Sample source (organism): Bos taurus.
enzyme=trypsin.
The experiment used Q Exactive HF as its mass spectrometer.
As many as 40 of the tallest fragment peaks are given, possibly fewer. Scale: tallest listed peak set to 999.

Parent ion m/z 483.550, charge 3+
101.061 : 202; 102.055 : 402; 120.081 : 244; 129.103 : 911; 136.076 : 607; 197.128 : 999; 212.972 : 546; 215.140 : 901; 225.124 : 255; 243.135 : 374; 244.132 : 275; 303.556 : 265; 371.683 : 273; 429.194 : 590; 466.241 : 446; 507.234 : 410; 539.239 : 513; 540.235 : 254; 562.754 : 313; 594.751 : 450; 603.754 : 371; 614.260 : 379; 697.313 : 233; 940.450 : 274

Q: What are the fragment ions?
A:
m/z 614.260: y4
m/z 371.683: y5 2+ +K
m/z 539.239: y8 2+ +GYD
m/z 603.754: y9 2+ +E
m/z 243.135: b2 +EL
m/z 429.194: b4 +EG
m/z 594.751: y9-H2O 2+
m/z 225.124: b2-H2O
m/z 102.055: a1
m/z 215.140: a2
m/z 244.132: int DK
m/z 136.076: Imm-Y

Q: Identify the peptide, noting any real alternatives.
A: ELEGYDKYM(+15.99)ER (confidence 99%)

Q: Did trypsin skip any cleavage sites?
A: The chain stayed uncut after K7, which makes 1.

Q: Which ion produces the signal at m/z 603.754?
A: What appears at m/z 603.754 is y9 2+, namely the last 9 residues (EGYDKYMER), charge 2+.

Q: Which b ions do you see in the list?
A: b2 and b4.

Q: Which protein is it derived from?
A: Leucine-rich repeat-containing protein 57 (LRRC57, A0AAF6DM03), residues 264 to 274.